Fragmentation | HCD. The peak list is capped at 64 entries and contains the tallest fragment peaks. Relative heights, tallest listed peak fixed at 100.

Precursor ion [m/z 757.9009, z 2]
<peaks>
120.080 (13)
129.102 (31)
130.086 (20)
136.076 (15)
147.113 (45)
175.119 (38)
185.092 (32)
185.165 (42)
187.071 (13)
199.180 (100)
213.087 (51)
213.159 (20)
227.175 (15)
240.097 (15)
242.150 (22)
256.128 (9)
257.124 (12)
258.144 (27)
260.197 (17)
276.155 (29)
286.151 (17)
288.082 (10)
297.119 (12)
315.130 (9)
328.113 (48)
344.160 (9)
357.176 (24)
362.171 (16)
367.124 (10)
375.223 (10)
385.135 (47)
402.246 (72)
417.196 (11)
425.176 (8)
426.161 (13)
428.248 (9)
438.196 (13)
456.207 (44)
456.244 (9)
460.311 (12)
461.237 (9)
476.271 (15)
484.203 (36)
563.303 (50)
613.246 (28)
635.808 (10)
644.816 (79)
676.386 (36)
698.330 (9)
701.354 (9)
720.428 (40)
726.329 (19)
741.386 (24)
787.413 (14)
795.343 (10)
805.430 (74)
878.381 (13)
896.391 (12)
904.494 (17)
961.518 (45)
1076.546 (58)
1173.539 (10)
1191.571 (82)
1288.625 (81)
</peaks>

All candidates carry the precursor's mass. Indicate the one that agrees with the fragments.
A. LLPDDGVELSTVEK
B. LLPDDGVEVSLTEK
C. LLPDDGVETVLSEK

The answer is A, LLPDDGVELSTVEK. b and y ion matches: 15 for A, 12 for B and 13 for C.

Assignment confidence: almost certain
Peak identities:
147.113,y1 +K
276.155,y2 +E
375.223,y3 +V
476.271,y4 +T
563.303,y5 +S
676.386,y6 +L
805.430,y7 +E
904.494,y8 +V
961.518,y9 +G
1076.546,y10 +D
1191.571,y11 +D
1288.625,y12 +P
644.816,y12^2
701.354,y13^2 +L
227.175,b2 +LL
129.102,y1-H2O
130.086,y1-NH3
258.144,y2-H2O
787.413,y7-H2O
635.808,y12-H2O^2
199.180,a2
185.092,PD-CO internal
213.087,PD internal
288.082,DDG internal
328.113,PDD internal
385.135,PDDG internal
417.196,STVE internal
484.203,PDDGV internal
613.246,PDDGVE internal